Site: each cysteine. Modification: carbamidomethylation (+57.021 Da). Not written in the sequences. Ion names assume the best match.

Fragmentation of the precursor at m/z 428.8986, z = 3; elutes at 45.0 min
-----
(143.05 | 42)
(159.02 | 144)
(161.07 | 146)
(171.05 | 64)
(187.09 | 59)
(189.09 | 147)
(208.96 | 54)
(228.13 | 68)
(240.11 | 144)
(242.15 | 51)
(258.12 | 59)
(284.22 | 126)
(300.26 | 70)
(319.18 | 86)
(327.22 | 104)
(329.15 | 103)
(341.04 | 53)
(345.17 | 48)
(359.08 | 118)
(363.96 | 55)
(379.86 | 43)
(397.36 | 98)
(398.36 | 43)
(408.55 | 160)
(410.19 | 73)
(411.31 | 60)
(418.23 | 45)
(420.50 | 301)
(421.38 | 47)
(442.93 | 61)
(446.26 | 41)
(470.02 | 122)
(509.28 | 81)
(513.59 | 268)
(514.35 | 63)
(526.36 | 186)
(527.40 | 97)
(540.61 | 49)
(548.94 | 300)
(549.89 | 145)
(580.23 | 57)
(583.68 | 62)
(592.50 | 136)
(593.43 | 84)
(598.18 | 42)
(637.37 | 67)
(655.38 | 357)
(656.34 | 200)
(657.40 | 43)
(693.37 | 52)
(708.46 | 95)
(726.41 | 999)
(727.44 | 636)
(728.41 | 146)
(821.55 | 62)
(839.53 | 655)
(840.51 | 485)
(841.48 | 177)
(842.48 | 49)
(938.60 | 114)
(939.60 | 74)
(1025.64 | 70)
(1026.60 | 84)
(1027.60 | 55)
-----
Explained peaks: y2 at 284.22; y3 at 397.36; y4 at 526.36; y5 at 655.38; y6 at 726.41; y6++ at 363.96; y7 at 839.53; y7++ at 420.50; y8 at 938.60; y8++ at 470.02; y9 at 1025.64; y9++ at 513.59; y10++ at 548.94; y11++ at 592.50; b2 at 189.09; b5 at 446.26; y4-NH3 at 509.28; y5-H2O at 637.37; y6-H2O at 708.46; b2-H2O at 171.05; b3-H2O at 242.15; b4-H2O at 329.15; a2 at 161.07; a4 at 319.18; a5 at 418.23; y5 isotope at 656.34; y8 isotope at 939.60
Interpretation: TSASVLAEELHK - secure, 99%
Modified residues: none
Molecular formula: C55H93N15O20
Theoretical neutral mass: 1283.6721 Da
Precursor mass error: +1.4 ppm
Share of listed intensity explained: 57%
Cleavages seen: 10 of 11
Source protein: Kinectin (KTN1, Q86UP2)
Position in protein: 596-607
Species: Homo sapiens
Precursor neutral mass: 1283.674 Da
Peptide ends: one end was not made by the enzyme
Order taken from the database: H11-K12

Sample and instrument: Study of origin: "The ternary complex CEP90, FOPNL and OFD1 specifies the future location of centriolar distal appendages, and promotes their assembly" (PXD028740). Organism: Homo sapiens. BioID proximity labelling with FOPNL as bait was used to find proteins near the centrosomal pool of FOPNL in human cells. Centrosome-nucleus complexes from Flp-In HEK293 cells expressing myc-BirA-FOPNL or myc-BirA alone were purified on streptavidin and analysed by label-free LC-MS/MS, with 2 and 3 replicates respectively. Conditions of this sample: strain: HEK293 Flp-In T-REx; material: centrosome-nucleus complexes; extract: streptavidin pull-down (BioID). The proteins underwent trypsin digestion. The peptide ions were fragmented by CID; the mass spectrometer was Orbitrap Fusion. Fragment tolerance: 0.5 m/z.